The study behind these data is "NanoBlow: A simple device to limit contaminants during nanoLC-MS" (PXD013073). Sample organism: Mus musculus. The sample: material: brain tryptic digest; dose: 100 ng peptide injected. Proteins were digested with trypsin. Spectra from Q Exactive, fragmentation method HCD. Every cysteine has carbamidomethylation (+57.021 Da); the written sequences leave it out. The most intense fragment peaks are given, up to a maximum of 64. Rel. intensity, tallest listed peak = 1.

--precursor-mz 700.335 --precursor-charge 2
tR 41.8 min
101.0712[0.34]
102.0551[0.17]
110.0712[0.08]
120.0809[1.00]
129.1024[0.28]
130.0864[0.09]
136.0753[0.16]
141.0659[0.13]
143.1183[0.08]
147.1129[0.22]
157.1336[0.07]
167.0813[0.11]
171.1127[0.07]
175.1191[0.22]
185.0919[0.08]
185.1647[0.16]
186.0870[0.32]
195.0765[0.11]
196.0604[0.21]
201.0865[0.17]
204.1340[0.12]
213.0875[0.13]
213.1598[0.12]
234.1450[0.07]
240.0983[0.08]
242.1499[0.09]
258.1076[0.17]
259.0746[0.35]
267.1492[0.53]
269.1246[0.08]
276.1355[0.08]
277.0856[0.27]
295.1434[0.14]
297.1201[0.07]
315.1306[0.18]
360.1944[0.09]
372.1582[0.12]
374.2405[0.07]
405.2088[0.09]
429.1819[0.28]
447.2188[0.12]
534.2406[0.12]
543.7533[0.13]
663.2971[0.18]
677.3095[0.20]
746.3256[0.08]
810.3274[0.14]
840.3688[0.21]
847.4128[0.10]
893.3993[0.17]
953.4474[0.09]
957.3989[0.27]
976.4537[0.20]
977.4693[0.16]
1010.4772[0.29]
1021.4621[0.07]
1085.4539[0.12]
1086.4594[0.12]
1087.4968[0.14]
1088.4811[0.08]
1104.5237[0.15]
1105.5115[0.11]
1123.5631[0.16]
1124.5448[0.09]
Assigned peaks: b2-H2O (259.0746), y9 (1010.4772), b4-H2O (429.1819), y1-H2O (129.1024), b2 (277.0856), y1 (147.1129), y7 (840.3688), y6 (677.3095), a1 (102.0551), Imm-Y (136.0753), y10 (1123.5631), b2-CH4SO (213.0875), b3-H2O (372.1582), y2 (204.1340), y4 (447.2188), y1-NH3 (130.0864)
Leading candidate: EM(+15.99)LGLYTENEGK (90%)
Chemical formula: C59H94N14O23S
Theoretical neutral mass: 1398.6337 Da
Explained intensity: 30%
Source protein: Heat shock 70 kDa protein 4 (Hspa4, Q571M2)
Residues: 682-693
Species: Mus musculus
Measured neutral mass: 1398.655 Da
Stretches of unproven order: E1-M2, G4-L5, T7-E8, N9-E10